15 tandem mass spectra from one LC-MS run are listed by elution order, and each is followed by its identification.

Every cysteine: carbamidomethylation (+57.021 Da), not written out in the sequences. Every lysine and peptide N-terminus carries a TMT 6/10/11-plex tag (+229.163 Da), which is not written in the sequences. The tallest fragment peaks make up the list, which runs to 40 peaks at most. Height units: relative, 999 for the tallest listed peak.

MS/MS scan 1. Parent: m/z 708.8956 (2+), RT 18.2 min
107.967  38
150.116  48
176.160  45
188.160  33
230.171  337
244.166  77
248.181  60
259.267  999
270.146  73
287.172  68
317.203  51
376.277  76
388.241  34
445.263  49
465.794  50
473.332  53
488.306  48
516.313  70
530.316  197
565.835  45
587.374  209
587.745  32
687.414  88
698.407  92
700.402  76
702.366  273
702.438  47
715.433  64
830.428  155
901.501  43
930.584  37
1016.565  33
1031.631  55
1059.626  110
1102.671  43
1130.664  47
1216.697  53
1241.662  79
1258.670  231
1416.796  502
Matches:
1. SAGAADQPNK - 0.99
Explained peaks: 1416.796 (prec), 230.171 (tag ion), 702.366 (b(6)), 587.374 (y(3)), 830.428 (b(7)), 698.407 (y(4)-NH3), 376.277 (y(1)), 715.433 (y(4)), 317.203 (b(1)), 445.263 (b(3)), 901.501 (y(6)), 388.241 (b(2))

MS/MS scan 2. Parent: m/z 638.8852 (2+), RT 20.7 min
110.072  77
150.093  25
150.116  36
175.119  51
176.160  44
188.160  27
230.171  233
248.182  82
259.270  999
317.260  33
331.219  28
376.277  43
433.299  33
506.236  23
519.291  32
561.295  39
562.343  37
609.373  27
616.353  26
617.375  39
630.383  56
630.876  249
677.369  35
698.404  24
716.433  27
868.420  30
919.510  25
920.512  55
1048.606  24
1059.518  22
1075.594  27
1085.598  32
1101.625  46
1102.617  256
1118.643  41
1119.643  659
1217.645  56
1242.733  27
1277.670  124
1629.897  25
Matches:
1. TLRDEGK - 0.90
Explained peaks: 230.171 (tag ion), 376.277 (y(1)), 562.343 (y(3)), 677.369 (y(4)), 433.299 (y(2)), 331.219 (b(1)), 698.404 (b(4)-NH3)

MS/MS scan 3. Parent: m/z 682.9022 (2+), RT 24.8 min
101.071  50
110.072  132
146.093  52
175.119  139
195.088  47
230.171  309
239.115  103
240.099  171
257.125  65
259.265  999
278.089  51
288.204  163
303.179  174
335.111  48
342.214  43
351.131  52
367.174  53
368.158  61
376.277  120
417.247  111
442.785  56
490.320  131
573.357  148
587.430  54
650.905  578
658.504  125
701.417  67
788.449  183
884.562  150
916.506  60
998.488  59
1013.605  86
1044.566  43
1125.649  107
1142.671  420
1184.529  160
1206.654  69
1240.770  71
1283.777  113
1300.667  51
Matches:
1. KVM(ox)DEIR - 0.90
Explained peaks: 650.905 (prec-CH4SO^2+), 230.171 (tag ion), 288.204 (y(2)), 884.562 (b(4)-CH4SO), 175.119 (y(1)), 658.504 (a(2)), 417.247 (y(3)), 1013.605 (b(5)-CH4SO), 587.430 (b(1))

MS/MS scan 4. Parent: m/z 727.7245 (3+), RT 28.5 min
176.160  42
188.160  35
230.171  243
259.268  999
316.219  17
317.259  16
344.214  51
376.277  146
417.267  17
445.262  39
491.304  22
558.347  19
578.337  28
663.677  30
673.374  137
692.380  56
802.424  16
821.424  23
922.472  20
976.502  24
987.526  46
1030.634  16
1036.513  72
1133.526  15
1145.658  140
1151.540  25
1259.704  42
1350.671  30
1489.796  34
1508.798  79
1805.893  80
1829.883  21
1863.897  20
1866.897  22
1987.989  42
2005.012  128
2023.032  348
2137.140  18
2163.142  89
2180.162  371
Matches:
1. NTLDKDNTENSDK - 0.99
Explained peaks: 230.171 (tag ion), 376.277 (y(1)), 1145.658 (b(6)), 673.374 (b(4)), 1805.893 (b(12)), 1508.798 (y(9)), 1036.513 (y(7)), 692.380 (y(4)), 344.214 (b(1)), 1259.704 (b(7)), 445.262 (b(2)), 1489.796 (b(9)), 578.337 (y(3)), 1151.540 (y(8)), 821.424 (y(5)), 491.304 (y(2)), 922.472 (y(6)), 558.347 (b(3)), 316.219 (a(1)), 417.267 (a(2)), 802.424 (b(10)^2+), 1030.634 (b(5)), 1133.526 (y(8)-H2O)

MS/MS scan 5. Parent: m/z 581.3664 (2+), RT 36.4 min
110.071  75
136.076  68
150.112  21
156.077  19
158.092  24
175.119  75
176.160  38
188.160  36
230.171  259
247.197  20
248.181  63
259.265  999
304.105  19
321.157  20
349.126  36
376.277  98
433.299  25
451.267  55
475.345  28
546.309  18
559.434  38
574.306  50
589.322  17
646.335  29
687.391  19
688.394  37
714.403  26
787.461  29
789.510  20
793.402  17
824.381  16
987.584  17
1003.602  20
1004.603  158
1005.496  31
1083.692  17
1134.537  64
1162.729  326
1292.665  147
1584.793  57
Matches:
1. SGAELVK - 0.90
Explained peaks: 230.171 (tag ion), 376.277 (y(1)), 574.306 (b(4)), 475.345 (y(2)), 687.391 (b(5)), 546.309 (a(4))

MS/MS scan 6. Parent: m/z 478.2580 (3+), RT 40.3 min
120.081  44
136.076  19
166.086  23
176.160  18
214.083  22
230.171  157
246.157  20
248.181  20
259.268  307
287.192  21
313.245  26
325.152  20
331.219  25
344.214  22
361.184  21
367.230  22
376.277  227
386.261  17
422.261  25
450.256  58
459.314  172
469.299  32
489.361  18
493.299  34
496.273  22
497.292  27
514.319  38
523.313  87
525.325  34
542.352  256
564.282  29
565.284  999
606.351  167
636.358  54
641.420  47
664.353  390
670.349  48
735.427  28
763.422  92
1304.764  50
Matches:
1. GYDVVM(ox)M(ox)K - 0.99
Explained peaks: 565.284 (b(3)), 664.353 (b(4)), 376.277 (y(1)), 459.314 (y(2)-CH4SO), 606.351 (y(3)-CH4SO), 230.171 (tag ion), 763.422 (b(5)), 523.313 (y(2)), 450.256 (b(2)), 636.358 (a(4)), 670.349 (y(3)), 735.427 (a(5)), 422.261 (a(2)), 287.192 (b(1)), 136.076 (imm. Y)

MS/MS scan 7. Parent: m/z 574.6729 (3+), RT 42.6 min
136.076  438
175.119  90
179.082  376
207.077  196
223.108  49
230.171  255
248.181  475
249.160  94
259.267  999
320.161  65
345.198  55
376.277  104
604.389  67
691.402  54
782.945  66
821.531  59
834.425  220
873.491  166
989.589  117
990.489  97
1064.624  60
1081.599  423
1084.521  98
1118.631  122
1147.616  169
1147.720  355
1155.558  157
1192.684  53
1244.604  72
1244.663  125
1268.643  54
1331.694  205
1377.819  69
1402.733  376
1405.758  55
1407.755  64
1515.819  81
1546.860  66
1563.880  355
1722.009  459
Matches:
1. DFKPGDEVK - 0.90
Explained peaks: 1722.009 (prec), 230.171 (tag ion), 873.491 (y(6)), 1118.631 (b(6)), 376.277 (y(1)), 1377.819 (y(8)), 604.389 (y(3)), 821.531 (a(3)), 345.198 (b(1))

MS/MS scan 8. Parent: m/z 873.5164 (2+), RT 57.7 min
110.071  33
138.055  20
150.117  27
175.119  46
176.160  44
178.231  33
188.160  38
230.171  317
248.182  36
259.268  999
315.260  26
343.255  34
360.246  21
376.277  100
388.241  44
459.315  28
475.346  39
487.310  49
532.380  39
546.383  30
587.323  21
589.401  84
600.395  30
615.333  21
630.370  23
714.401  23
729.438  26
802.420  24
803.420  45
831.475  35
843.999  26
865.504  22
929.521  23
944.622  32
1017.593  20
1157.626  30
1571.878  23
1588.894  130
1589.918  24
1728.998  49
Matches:
1. GTVIEAELDKGR - 0.90
Explained peaks: 230.171 (tag ion), 589.401 (y(3)), 487.310 (b(3)), 175.119 (y(1)), 388.241 (b(2)), 600.395 (b(4)), 1157.626 (b(9)), 459.315 (a(3)), 729.438 (b(5)), 630.370 (y(9)^2+), 929.521 (b(7)), 360.246 (a(2)), 1017.593 (y(7))

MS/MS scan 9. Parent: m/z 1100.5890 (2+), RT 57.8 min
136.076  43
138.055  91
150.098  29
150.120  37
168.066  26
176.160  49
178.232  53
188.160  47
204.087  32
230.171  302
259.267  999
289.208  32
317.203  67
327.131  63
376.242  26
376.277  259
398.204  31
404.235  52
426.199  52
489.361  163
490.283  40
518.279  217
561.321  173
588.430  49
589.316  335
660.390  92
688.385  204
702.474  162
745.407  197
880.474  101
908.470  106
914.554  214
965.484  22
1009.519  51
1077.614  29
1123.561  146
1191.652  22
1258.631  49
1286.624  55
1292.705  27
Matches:
1. SSNAVGYTNYPDNVIK - 0.99
Explained peaks: 589.316 (b(4)), 230.171 (tag ion), 376.277 (y(1)), 518.279 (b(3)), 914.554 (y(6)), 688.385 (b(5)), 745.407 (b(6)), 561.321 (a(4)), 489.361 (y(2)), 702.474 (y(4)), 1123.561 (b(9)), 908.470 (b(7)), 880.474 (a(7)), 660.390 (a(5)), 317.203 (b(1)), 327.131 (PDN internal), 1286.624 (b(10)), 404.235 (b(2)), 426.199 (PDNV internal), 1009.519 (b(8)), 1258.631 (a(10)), 588.430 (y(3)), 136.076 (imm. Y), 490.283 (a(3)), 289.208 (a(1)), 1077.614 (y(7)), 1292.705 (y(9)), 376.242 (a(2)), 1191.652 (y(8))

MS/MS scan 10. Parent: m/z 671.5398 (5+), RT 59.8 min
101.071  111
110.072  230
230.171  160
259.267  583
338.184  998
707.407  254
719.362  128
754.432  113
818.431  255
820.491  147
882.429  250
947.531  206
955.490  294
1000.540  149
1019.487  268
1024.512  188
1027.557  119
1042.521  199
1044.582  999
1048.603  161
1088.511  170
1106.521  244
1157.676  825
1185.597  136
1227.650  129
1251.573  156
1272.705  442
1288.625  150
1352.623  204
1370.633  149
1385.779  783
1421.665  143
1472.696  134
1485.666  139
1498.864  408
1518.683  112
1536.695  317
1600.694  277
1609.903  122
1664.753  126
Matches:
1. GM(ox)M(ox)TTVHSYTNDQQILDLPHKDYR - 0.90
Explained peaks: 1044.582 (y(6)), 338.184 (y(2)), 1157.676 (y(7)), 1385.779 (y(9)), 1272.705 (y(8)), 1498.864 (y(10)), 955.490 (b(7)-CH4SO), 1019.487 (b(7)), 818.431 (b(6)-CH4SO), 707.407 (PHKD internal), 882.429 (b(6)), 1106.521 (b(8)), 110.072 (imm. H), 947.531 (y(5)), 1352.623 (b(10)-H2O), 1042.521 (b(8)-CH4SO), 1088.511 (b(8)-H2O), 230.171 (tag ion), 1251.573 (b(9)-H2O), 1370.633 (b(10)), 719.362 (b(5)-CH4SO), 1609.903 (y(11)-NH3), 1027.557 (y(6)-NH3), 101.071 (imm. Q)

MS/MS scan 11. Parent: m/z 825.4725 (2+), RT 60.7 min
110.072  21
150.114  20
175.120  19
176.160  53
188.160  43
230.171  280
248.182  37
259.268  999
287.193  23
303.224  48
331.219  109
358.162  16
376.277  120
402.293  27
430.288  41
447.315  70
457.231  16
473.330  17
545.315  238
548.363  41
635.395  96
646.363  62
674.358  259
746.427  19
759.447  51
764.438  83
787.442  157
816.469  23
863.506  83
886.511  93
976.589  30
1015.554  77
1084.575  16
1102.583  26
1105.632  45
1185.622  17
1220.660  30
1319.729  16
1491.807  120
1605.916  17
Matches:
1. TVDEIVESTAK - 0.99
Explained peaks: 230.171 (tag ion), 674.358 (b(4)), 545.315 (b(3)), 787.442 (b(5)), 376.277 (y(1)), 331.219 (b(1)), 635.395 (y(4)), 886.511 (b(6)), 764.438 (y(5)), 863.506 (y(6)), 1015.554 (b(7)), 447.315 (y(2)), 646.363 (a(4)), 759.447 (a(5)), 303.224 (a(1)), 1105.632 (y(8)), 430.288 (b(2)), 548.363 (y(3)), 976.589 (y(7)), 1220.660 (y(9)), 402.293 (a(2)), 1102.583 (b(8)), 816.469 (prec-H2O^2+), 746.427 (y(5)-H2O), 1185.622 (b(9)-H2O), 457.231 (VDEI internal), 1319.729 (y(10)), 358.162 (DEI internal), 1084.575 (b(8)-H2O)

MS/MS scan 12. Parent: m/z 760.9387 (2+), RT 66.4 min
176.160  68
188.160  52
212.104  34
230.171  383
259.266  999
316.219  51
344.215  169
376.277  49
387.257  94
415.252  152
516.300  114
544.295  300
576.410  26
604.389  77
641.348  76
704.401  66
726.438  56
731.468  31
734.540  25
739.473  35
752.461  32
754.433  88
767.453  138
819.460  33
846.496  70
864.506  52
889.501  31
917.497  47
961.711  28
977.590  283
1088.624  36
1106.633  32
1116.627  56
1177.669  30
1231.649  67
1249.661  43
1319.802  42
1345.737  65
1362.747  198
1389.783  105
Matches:
1. NAEPIYKDL - 0.99
Explained peaks: 230.171 (tag ion), 544.295 (b(3)), 977.590 (y(6)), 344.215 (b(1)), 415.252 (b(2)), 767.453 (y(4)), 516.300 (a(3)), 1389.783 (b(8)), 387.257 (a(2)), 754.433 (b(5)), 604.389 (y(3)), 641.348 (b(4)), 846.496 (PIYKD internal), 726.438 (a(5)), 316.219 (a(1)), 917.497 (b(6)), 1088.624 (y(7)-H2O), 1106.633 (y(7)), 889.501 (a(6)), 731.468 (PIYK internal), 1177.669 (y(8))

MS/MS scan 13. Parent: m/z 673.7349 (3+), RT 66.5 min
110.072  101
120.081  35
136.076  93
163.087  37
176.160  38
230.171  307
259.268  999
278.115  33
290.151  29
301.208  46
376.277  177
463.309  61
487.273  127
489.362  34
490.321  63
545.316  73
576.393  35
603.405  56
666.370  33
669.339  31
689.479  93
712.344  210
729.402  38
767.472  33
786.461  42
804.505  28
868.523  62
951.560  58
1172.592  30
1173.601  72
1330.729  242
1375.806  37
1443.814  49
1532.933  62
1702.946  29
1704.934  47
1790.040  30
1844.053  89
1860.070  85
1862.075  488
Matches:
1. AADLEKEDLLSK - 0.99
Explained peaks: 230.171 (tag ion), 1330.729 (b(8)), 376.277 (y(1)), 487.273 (b(3)), 689.479 (y(4)), 1532.933 (y(9)), 463.309 (y(2)), 1443.814 (b(9)), 301.208 (b(1)), 729.402 (b(5)), 576.393 (y(3)), 804.505 (y(5))

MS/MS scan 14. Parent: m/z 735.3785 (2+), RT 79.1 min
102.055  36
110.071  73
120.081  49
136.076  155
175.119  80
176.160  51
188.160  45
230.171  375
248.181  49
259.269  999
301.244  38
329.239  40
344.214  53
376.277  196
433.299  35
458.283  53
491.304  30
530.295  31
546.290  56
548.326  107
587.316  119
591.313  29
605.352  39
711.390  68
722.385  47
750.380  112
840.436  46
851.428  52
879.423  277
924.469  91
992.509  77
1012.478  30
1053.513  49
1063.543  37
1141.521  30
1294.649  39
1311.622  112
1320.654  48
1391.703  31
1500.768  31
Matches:
1. VEFFGDEIER - 0.90
Explained peaks: 230.171 (tag ion), 924.469 (b(6)), 175.119 (y(1)), 546.290 (y(4)), 458.283 (b(2)), 120.081 (imm. F), 1053.513 (b(7)), 329.239 (b(1)), 605.352 (b(3)), 301.244 (a(1)), 102.055 (imm. E), 1012.478 (y(8)), 1141.521 (y(9))

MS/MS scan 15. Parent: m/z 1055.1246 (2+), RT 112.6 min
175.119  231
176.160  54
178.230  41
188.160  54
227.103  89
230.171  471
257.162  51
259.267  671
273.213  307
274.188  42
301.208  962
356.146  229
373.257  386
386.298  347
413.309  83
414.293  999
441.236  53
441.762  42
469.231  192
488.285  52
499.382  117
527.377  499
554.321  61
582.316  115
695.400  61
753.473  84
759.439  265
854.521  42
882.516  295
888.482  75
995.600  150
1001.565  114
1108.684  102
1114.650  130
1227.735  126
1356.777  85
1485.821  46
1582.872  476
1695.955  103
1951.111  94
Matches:
1. AILPEEILLEGTIDVVR - 0.99
Explained peaks: 414.293 (b(2)), 301.208 (b(1)), 527.377 (b(3)), 1582.872 (y(14)), 230.171 (tag ion), 373.257 (y(3)), 386.298 (a(2)), 273.213 (a(1)), 882.516 (b(6)), 759.439 (y(7)), 175.119 (y(1)), 356.146 (PEE internal), 469.231 (LPEE internal), 995.600 (b(7)), 1114.650 (y(10)), 1227.735 (y(11)), 499.382 (a(3)), 582.316 (PEEIL internal), 1001.565 (y(9)), 1695.955 (y(15)), 1108.684 (b(8)), 227.103 (PE internal), 1356.777 (y(12)), 753.473 (b(5)), 888.482 (y(8)), 695.400 (PEEILL internal), 488.285 (y(4)), 257.162 (y(2)-NH3), 1485.821 (y(13)), 854.521 (a(6)), 274.188 (y(2))

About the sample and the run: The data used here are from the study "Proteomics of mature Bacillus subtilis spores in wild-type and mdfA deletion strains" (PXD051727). Sample origin: Bacillus subtilis PY79. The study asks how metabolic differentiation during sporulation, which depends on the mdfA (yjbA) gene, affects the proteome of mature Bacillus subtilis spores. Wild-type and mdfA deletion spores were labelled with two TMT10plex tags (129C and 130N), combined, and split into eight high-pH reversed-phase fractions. Experimental condition: strain: PY79; material: mature spores; extract: high pH reversed-phase peptide fraction; fraction: 3. Proteolysis: trypsin. The mass spectrometer used for acquisition was Orbitrap Fusion.